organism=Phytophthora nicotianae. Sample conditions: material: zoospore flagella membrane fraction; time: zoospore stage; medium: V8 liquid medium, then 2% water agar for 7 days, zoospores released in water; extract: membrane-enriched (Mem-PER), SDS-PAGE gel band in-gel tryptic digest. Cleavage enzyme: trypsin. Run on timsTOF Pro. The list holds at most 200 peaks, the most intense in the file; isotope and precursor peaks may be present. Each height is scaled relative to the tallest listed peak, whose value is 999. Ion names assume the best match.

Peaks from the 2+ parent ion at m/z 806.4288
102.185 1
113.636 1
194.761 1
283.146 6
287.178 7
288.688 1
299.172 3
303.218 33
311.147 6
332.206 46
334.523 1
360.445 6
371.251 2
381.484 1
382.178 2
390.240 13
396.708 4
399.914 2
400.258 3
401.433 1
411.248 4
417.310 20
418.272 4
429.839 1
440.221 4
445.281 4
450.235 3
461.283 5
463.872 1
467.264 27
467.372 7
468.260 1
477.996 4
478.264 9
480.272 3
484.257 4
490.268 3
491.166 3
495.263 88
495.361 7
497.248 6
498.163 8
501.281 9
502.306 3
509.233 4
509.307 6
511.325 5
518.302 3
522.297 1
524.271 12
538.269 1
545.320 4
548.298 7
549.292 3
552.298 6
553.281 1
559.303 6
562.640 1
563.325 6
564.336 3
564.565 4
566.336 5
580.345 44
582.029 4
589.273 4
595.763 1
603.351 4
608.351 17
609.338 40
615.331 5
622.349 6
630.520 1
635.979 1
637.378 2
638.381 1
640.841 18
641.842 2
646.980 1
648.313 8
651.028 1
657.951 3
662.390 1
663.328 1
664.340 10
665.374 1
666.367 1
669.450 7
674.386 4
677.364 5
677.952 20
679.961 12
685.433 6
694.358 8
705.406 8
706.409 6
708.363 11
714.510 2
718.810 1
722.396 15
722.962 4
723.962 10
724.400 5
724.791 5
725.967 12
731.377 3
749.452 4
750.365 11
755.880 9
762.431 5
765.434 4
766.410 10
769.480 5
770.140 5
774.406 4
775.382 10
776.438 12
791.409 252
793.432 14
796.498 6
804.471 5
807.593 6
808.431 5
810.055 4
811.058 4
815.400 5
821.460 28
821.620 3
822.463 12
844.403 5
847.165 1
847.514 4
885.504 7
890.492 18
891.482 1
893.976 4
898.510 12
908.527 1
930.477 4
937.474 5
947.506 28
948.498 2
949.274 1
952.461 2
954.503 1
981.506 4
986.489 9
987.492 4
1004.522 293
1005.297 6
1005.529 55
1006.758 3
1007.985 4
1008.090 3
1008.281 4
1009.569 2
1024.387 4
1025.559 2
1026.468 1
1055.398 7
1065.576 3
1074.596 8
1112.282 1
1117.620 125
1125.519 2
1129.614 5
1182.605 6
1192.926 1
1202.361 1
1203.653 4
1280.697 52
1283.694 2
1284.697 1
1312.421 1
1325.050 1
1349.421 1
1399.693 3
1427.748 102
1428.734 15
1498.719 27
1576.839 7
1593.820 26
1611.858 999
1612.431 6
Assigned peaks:
- y2 +KR, 303.218
- y5 +FED, 694.358
- y6 +P, 791.409
- y7 +V, 890.492
- y8 +G, 947.506
- y9 +G, 1004.522
- y10 +I, 1117.620
- y10^2+, 559.303
- y11^2+ +Y, 640.841
- y12 +F, 1427.748
- b3 +LAF, 332.206
- b4 +Y, 495.263
- b5 +I, 608.351
- b6 +G, 665.374
- b7 +G, 722.396
- b8 +V, 821.460
- b10 +PF, 1065.576
- y8-NH3, 930.477
- a6, 637.378
- int AFY, 382.178
- a6 13C, 638.381
- b8 13C, 822.463
- y9 13C, 1005.529
Best hit: LAFYIGGVPFEDKR (near certain, 99%)
Modifications: none
Chemical formula: C77H114N18O20
Mass error: -1.6 ppm
Matched intensity: 38%
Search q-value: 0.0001
Observed mass: 1610.843 Da
Stretches of unproven order: L1-A2, E11-D12, K13-R14